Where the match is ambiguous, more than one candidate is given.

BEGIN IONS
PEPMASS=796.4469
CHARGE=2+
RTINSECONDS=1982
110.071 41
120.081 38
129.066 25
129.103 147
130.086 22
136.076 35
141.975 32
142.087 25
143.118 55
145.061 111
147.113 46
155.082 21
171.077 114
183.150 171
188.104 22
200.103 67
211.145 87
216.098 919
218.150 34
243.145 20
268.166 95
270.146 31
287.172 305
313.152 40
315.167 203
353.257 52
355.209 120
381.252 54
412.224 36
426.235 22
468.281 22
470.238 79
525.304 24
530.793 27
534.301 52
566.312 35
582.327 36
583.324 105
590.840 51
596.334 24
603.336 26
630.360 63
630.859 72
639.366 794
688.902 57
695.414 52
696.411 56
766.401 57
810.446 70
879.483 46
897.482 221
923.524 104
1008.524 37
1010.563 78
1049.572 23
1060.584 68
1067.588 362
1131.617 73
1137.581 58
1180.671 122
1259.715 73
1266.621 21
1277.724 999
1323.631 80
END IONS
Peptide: SGAVPLGLSNILDHAK
Match probability: 0.99
Chemical formula: C70H118N20O22 | Calculated monoisotopic mass: 1590.8730 Da | Precursor error: +3.9 ppm | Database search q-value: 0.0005 | Taxon: Methanococcus maripaludis | Observed mass: 1590.879 Da | Peptide ends: one end was not made by the enzyme | Order not fixed by the main ion series: S1-G2
Marked peaks:
- y1, 147.113
- y2, 218.150
- y3, 355.209
- y4, 470.238
- y5, 583.324
- y6, 696.411
- y7, 810.446
- y8, 897.482
- y9, 1010.563
- y10, 1067.588
- y10++, 534.301
- y11, 1180.671
- y11++, 590.840
- y12, 1277.724
- y12++, 639.366
- y13++, 688.902
- b2, 145.061
- b3, 216.098
- b4, 315.167
- b5, 412.224
- b6, 525.304
- b7, 582.327
- b8, 695.414
- y1-H2O, 129.103
- y1-NH3, 130.086
- y10-H2O, 1049.572
- y12-H2O, 1259.715
- y12-H2O++, 630.360
- y12-NH3++, 630.859
- a3, 188.104
- a4, 287.172
- internal-GA, 129.066
- internal-PL-CO, 183.150
- internal-PL, 211.145
- internal-AVP, 268.166
- internal-AVPL, 381.252
- internal-PLGLS, 468.281
- H immonium, 110.071

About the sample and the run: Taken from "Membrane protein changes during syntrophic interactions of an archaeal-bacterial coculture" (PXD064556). Organisms in this study: Nitratidesulfovibrio vulgaris str. Hildenborough and Methanococcus maripaludis S2. Recorded for this sample: treatment: monoculture; material: whole cells; medium: CCMA medium, anaerobic, 37 °C; time: stationary phase. Proteins were cut into peptides with trypsin. Fragmentation was carried out by HCD, with Orbitrap Exploris 480 as the instrument.